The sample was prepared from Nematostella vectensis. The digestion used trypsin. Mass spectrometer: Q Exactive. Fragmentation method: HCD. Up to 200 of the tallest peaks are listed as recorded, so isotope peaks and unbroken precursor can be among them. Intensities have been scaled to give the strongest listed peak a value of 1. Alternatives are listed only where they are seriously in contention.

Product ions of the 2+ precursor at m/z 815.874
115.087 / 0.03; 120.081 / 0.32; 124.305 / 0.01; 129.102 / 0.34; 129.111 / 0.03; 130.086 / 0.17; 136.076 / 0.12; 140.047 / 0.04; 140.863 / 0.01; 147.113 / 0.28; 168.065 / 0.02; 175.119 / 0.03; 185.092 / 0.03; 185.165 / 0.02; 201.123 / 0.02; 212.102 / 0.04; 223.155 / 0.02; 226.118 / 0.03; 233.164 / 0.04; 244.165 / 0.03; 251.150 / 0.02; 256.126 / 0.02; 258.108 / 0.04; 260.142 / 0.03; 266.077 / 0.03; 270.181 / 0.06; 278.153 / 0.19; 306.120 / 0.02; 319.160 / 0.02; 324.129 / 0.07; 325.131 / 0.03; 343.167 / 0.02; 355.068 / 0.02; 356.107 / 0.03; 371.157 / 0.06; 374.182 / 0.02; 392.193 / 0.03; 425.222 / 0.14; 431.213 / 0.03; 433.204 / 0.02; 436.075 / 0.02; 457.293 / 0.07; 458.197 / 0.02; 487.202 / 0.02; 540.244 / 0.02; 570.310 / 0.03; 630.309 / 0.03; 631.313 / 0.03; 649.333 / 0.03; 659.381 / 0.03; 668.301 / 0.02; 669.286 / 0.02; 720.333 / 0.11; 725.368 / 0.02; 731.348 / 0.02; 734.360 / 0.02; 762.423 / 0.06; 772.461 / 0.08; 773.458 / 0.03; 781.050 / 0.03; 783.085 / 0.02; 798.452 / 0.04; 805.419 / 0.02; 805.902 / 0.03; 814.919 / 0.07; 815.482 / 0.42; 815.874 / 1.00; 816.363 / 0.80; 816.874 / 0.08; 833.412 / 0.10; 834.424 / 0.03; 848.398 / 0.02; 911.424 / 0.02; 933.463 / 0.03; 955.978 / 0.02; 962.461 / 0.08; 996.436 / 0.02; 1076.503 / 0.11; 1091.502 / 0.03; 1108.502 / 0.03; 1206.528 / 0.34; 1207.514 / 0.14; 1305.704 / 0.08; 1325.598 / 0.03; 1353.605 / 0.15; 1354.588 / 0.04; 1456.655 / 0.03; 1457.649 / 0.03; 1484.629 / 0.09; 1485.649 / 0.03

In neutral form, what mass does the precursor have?
1629.733 Da, obtained as 2 × (m/z − 1.00728).

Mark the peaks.
147.113 y1 +K | 278.153 y2 +M | 425.222 y3 +F | 540.244 y4 +D | 669.286 y5 +E | 911.424 y7 +IE | 343.167 b3 +GER | 458.197 b4 +D | 720.333 b6 +YV | 833.412 b7 +I | 962.461 b8 +E | 1091.502 b9 +E | 1206.528 b10 +D | 1353.605 b11 +F | 1484.629 b12 +M | 129.102 y1-H2O | 130.086 y1-NH3 | 260.142 y2-H2O | 668.301 b11-H2O²⁺ | 805.419 a7 | 1325.598 a11 | 815.874 precursor²⁺ | 487.202 int. IEED | 120.081 F immonium | 136.076 Y immonium

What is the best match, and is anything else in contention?
GERDYVIEEDFMK (prob. 99%)

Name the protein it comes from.
AAA+ ATPase domain-containing protein (NEMVEDRAFT_v1g215693, A7SQ60), residues 359 to 371.

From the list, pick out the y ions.
y1, y2, y3, y4, y5 and y7.